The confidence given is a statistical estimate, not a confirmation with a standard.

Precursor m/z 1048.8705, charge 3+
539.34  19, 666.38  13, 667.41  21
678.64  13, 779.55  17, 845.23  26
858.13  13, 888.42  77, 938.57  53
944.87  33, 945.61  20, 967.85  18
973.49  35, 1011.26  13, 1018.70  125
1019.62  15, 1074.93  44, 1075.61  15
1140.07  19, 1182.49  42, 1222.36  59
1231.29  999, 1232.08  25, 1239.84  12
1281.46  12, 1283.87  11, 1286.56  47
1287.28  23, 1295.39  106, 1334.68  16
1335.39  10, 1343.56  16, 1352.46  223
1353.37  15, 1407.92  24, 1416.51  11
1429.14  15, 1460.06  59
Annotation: 938.57 y8, 845.23 y14^2, 888.42 y15^2, 1018.70 y17^2, 1074.93 y18^2, 1182.49 y20^2, 1231.29 y21^2, 1295.39 y22^2, 1352.46 y23^2, 1460.06 y25^2, 973.49 y25^3, 667.41 b6-17
Candidates, best first:
1. LLSQNQPSQIFLSMSDNFRPVQPLN(deam)NR (about even)
2. LLSQNQPSQIFLSMSDNFRPVQPLNN(deam)R (less likely)
3. LLSQNQPSQIFLSMSDNFRPVQ(deam)PLNNR (less likely)
The fragments leave the site open.
Observed mass: 3143.590 Da

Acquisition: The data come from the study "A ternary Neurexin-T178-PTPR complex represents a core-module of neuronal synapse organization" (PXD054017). Species in the dataset: Mus musculus and Rattus norvegicus. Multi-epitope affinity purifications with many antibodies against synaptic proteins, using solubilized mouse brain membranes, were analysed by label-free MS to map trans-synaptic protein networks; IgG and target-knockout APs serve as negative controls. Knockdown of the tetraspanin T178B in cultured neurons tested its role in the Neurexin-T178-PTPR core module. The proteins underwent trypsin digestion. The fragments were produced by CID. Low-resolution MS/MS; allow 0.5 m/z on fragment masses.